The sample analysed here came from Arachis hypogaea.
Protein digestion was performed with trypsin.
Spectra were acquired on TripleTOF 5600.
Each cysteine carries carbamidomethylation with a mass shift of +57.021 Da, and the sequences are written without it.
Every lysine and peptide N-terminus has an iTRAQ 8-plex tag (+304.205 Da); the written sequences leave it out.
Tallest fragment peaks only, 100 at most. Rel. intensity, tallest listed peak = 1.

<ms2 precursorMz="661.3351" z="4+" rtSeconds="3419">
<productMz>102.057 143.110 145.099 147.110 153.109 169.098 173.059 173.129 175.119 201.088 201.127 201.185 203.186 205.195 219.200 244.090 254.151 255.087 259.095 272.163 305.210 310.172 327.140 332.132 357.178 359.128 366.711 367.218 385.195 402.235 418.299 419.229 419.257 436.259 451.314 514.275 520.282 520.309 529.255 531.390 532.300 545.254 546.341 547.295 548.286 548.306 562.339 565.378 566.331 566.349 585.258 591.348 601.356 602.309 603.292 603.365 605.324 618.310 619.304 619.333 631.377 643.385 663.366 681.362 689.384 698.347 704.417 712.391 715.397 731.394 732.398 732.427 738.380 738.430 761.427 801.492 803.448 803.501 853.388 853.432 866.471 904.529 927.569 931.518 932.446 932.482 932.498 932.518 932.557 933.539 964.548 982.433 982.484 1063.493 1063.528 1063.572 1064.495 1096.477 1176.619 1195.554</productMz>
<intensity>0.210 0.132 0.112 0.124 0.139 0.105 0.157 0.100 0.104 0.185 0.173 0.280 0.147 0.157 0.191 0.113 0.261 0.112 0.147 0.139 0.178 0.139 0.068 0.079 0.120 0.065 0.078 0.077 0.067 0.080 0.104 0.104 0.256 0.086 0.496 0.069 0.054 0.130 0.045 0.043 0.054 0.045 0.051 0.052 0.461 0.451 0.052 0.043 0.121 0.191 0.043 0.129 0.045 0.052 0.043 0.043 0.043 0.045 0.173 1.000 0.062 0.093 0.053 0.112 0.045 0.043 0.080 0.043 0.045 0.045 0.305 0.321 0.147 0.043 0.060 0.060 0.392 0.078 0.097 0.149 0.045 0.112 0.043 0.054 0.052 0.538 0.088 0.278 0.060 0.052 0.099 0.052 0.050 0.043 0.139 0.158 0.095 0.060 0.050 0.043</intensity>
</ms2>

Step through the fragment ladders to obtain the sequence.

For the precursor at m/z 661.3351 in charge state 4+, the neutral mass is 2641.311 Da.

The y series is read from the C-terminus and starts from water plus a proton (19.018):
y1 451.314: +432.296 = K(+304.21)
y2 566.349: +115.035 = D
y3 681.362: +115.013 = D
y4 738.380: +57.018 = G
y 1195.554: +457.174 = a gap, not read here
From the last y ion to the intact peptide (MH+): 1446.76 = a gap, not read here

b series | from N-terminus | start H+ (1.007):
b1 419.257: +418.250 = N with the terminal +304.21
b2 548.306: +129.049 = E
b3 619.333: +71.027 = A
b4 732.427: +113.094 = L/I
b5 803.448: +71.021 = A
b6 932.498: +129.050 = E
b7 1063.528: +131.030 = M
b8 1176.619: +113.091 = L/I

b 1176.619 plus y 1195.554 differs from the neutral mass plus two protons by 271.15 = a gap, not read here

Together the steps give NEALAEML<271.15><457.174>GDDK, with each open stretch written as its mass. I and L are not distinguished.

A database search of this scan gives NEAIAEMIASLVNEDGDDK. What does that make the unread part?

Gap 271.15 -> ASL (271.153)
Gap 457.174 -> VNED (457.181)
Whole peptide: calculated 2641.337 Da, measured 2641.311.

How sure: near certain
Fragment assignments: y1 at 451.314, y2 at 566.349, y3 at 681.362, y4 at 738.380, y5 at 853.432, y8 at 1195.554, y10²⁺ at 698.347, b1 at 419.257, b2 at 548.306, b3 at 619.333, b4 at 732.427, b5 at 803.448, b6 at 932.498, b7 at 1063.528, b8 at 1176.619, y3-H2O at 663.366, b3-NH3 at 602.309, b4-NH3 at 715.397, a2 at 520.309, a3 at 591.348, a4 at 704.417, intact tag at 305.210